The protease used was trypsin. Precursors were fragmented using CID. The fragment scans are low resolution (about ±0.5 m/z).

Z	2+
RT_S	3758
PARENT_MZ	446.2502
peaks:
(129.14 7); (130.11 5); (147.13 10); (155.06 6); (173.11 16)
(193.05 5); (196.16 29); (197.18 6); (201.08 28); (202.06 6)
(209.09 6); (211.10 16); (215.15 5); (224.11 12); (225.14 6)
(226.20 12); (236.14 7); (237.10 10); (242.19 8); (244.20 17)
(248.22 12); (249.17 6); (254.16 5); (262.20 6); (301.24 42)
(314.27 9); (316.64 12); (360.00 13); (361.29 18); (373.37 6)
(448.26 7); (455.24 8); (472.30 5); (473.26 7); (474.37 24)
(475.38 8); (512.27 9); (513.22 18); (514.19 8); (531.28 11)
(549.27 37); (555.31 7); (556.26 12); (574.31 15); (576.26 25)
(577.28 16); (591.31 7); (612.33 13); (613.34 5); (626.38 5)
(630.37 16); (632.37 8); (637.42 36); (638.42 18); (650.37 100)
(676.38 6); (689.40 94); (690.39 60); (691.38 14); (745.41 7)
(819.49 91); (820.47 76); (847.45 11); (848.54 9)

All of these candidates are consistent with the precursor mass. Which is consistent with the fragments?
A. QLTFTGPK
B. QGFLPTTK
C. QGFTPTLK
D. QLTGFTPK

A - QLTFTGPK.

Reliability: 0.99
Ions assigned: 129.14: y1-H2O; 147.13: y1; 224.11: b2-H2O; 226.20: y2-H2O; 242.19: b2; 244.20: y2; 301.24: y3; 472.30: b4-H2O; 473.26: b4-NH3; 531.28: y5-H2O; 549.27: y5; 574.31: b5-NH3; 591.31: b5; 630.37: b6-H2O; 632.37: y6-H2O; 650.37: y6